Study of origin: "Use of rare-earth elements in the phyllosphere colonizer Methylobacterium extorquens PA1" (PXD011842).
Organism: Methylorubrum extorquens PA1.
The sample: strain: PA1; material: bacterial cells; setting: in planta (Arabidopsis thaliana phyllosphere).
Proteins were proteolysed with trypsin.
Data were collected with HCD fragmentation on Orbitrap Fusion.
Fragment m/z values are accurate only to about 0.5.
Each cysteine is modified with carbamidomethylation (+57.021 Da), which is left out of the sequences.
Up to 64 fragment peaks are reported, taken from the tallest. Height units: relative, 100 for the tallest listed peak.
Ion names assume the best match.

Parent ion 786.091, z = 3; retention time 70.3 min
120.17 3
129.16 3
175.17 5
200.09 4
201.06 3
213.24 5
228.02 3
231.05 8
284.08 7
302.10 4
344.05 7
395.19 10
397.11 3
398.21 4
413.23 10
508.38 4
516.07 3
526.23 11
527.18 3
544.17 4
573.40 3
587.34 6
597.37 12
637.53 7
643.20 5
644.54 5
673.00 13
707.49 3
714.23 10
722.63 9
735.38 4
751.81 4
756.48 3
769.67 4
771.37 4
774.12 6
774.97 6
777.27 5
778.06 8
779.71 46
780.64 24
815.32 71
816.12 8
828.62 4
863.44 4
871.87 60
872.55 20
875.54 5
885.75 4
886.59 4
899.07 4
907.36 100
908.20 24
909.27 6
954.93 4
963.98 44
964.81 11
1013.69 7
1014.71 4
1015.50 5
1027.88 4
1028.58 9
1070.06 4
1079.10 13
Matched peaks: 175.17 -> y1 +R; 637.53 -> y12++; 673.00 -> y13++ +A; 722.63 -> y14++ +V; 779.71 -> y15++ +N; 815.32 -> y16++ +A; 907.36 -> y18++ +AL; 963.98 -> y19++ +L; 302.10 -> b3 +EAT; 544.17 -> b5 +EL; 284.08 -> b3-H2O; 413.23 -> b4-H2O; 526.23 -> b5-H2O; 597.37 -> b6-H2O or y6-NH3; 871.87 -> b17++ or y17++; 527.18 -> b5-H2O isotope
Top hit: EATELALANVAEGGRPYGAVIVR
Posterior probability: 0.50
Runners-up: EATEIALANVAEGGRPYGAVIVR (prob. 0.50)